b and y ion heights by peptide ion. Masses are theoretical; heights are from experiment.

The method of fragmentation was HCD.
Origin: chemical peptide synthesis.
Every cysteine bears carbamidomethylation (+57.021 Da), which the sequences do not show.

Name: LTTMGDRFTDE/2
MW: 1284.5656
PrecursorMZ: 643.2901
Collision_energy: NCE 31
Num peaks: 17
148.060 280 y1
215.139 330 b2
263.087 220 y2
316.187 80 b3
364.135 30 y3
485.700 60 y8++
512.250 40 b9++
536.224 60 y9++
667.305 110 y5
782.332 90 y6
839.353 999 y7
922.445 50 b8
970.393 519 y8
1023.493 60 b9
1071.441 899 y9
1138.520 70 b10
1172.489 250 y10

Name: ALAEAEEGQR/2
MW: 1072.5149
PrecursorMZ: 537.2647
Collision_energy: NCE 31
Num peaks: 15
175.119 50 y1
185.128 509 b2
256.166 170 b3
345.164 20 y6++
360.199 140 y3
385.208 70 b4
409.686 20 y7++
445.204 70 y8++
456.245 20 b5
489.242 160 y4
501.746 30 y9++
618.284 260 y5
689.321 659 y6
818.364 440 y7
889.401 999 y8

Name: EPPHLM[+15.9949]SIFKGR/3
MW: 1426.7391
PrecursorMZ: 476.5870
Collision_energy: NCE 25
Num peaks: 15
227.103 53 b2
232.140 70 y2
254.156 123 y4++
310.698 18 y5++
354.214 35 y6++
360.235 158 y3
427.731 158 y7++
484.273 228 y8++
507.304 491 y4
552.803 315 y9++
601.329 999 y10++
620.388 18 y5
649.856 70 y11++
707.420 70 y6
967.539 53 y8

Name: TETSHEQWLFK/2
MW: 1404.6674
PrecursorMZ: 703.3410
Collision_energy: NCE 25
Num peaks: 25
147.113 280 y1
231.098 380 b2
294.181 609 y2
332.145 110 b3
407.265 150 y3
419.177 30 b4
494.256 180 y7++
500.212 50 b8++
537.772 180 y8++
556.236 110 b5
556.754 50 b9++
588.296 999 y9++
593.345 120 y4
630.288 20 b10++
652.817 120 y10++
685.279 150 b6
721.403 130 y5
813.337 150 b7
850.446 220 y6
987.505 200 y7
999.417 200 b8
1074.537 170 y8
1112.501 320 b9
1175.584 220 y9
1259.569 160 b10

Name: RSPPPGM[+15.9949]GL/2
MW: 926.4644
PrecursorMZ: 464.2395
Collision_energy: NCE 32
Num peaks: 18
132.102 130 y1
189.123 230 y2
219.627 80 b4++
244.140 190 b2
268.153 30 b5++
296.664 140 b6++
336.159 60 y3
341.193 100 b3
370.181 120 b7++
398.692 20 b8++
438.246 120 b4
490.233 100 y5
535.299 20 b5
587.286 80 y6
592.320 999 b6
684.339 40 y7
739.356 210 b7
796.377 140 b8

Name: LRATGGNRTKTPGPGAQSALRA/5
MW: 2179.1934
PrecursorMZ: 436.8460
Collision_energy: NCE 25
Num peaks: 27
180.124 30 y3++
215.642 30 y4++
221.642 10 b4++
246.156 120 y2
250.153 10 b5++
259.158 40 y5++
270.192 30 b2
341.230 10 b3
359.240 949 y3
386.223 80 b11+++
413.736 20 b8++
430.277 340 y4
437.581 160 b13+++
464.254 10 y10++
469.932 20 b14+++
488.939 310 b15+++
499.299 70 b5
504.286 50 y15+++
512.618 999 b16+++
517.309 599 y5
528.307 120 b10++
555.304 340 b17+++
561.308 20 y17+++
578.831 60 b11++
584.315 220 b18+++
655.868 70 b13++
768.424 20 b16++

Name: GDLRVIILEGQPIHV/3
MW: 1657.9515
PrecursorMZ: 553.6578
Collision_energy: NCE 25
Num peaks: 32
118.086 20 y1
233.145 80 y4++
255.145 250 y2
271.158 10 b5++
297.174 10 y5++
325.685 10 y6++
327.700 160 b6++
368.229 30 y3
384.242 260 b7++
390.206 30 y7++
440.784 180 b8++
442.241 30 b4
446.748 170 y8++
465.282 709 y4
503.290 30 y9++
505.306 160 b9++
533.816 40 b10++
541.309 100 b5
593.341 50 y5
597.846 10 b11++
650.362 829 y6
654.393 539 b6
743.959 20 y13++
767.477 999 b7
771.444 10 b14++
779.405 599 y7
880.561 330 b8
892.489 260 y8
1005.573 40 y9
1009.604 80 b9
1066.625 40 b10
1194.684 20 b11

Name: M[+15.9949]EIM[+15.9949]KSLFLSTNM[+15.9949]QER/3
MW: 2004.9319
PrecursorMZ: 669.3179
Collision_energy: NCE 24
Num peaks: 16
175.119 83 y1
277.085 83 b2
397.677 83 y6++
441.193 250 y7++
497.735 333 y8++
506.746 250 b8++
563.288 250 b9++
579.255 166 y4
606.804 166 b10++
693.298 333 y5
794.346 416 y6
865.416 416 b7
881.378 999 y7
994.462 333 y8
1012.484 333 b8
1125.568 83 b9

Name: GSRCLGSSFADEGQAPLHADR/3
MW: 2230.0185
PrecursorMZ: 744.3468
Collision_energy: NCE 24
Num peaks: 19
175.119 125 y1
354.693 500 y6++
361.183 125 y3
390.212 125 y7++
482.752 125 y9++
498.242 125 y4
547.273 250 y10++
569.751 250 b11++
604.786 125 y11++
662.783 125 b13++
708.379 999 y6
726.812 125 b14++
762.331 250 b15++
779.416 500 y7
935.929 125 b18++
964.496 250 y9
1028.961 250 b20++
1138.495 250 b11
1208.565 125 y11

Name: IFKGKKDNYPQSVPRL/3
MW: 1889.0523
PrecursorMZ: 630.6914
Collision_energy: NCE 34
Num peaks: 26
132.102 100 y1
261.160 100 b2
350.211 20 y6++
385.256 250 y3
389.255 10 b3
398.737 480 y7++
446.276 20 b4
480.269 20 y8++
484.324 100 y4
547.803 80 b9++
571.356 529 y5
574.371 10 b5
596.330 30 b10++
658.852 70 y11++
660.359 20 b11++
699.415 330 y6
722.899 40 y12++
751.410 210 y13++
796.468 999 y7
815.457 320 y14++
888.991 100 y15++
959.531 40 y8
1073.574 70 y9
1094.599 90 b9
1188.601 90 y10
1316.696 30 y11

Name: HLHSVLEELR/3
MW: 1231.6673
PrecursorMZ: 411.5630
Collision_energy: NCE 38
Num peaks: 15
175.119 679 y1
194.608 430 b3++
238.124 340 b4++
251.150 719 b2
287.658 40 b5++
288.203 999 y2
388.209 340 b3
417.246 420 y3
475.241 210 b4
546.288 859 y4
574.310 60 b5
659.372 809 y5
687.394 10 b6
758.441 70 y6
845.473 50 y7